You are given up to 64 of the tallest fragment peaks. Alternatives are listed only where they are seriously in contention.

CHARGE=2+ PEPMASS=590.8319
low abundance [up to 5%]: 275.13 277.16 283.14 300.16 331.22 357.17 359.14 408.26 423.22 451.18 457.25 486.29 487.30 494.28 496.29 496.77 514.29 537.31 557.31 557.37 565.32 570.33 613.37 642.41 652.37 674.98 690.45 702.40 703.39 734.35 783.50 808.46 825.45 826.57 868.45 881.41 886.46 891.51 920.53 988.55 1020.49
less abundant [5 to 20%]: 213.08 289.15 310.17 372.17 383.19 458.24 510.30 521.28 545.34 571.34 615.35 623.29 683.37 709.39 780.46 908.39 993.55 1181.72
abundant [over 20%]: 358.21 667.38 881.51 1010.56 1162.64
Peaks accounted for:
| m/z | ion |
|---|---|
| 310.17 | y2+ |
| 457.25 | y3+ |
| 570.33 | y4+ |
| 667.38 | y5+ |
| 780.46 | y6+ |
| 881.51 | y7+ |
| 1010.56 | y8+ |
| 300.16 | b3+ |
| 514.29 | b5+ |
| 496.77 | y8-H2O++ |
| 383.19 | b4-H2O+ |
| 486.29 | a5+ |
| 358.21 | int(PLF) |
| 521.28 | int(PLFY) |
Possible identities:
* GIETIPLFYK: confident
Elemental formula: C58H89N11O15
Monoisotopic mass: 1179.6540 Da
Precursor error: -4.0 ppm
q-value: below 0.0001

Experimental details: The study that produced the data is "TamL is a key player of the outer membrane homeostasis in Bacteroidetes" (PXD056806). The sample was sourced from Flavobacterium johnsoniae. The sample: medium: CYE medium. The sample was digested using trypsin. MS/MS acquired on timsTOF Pro.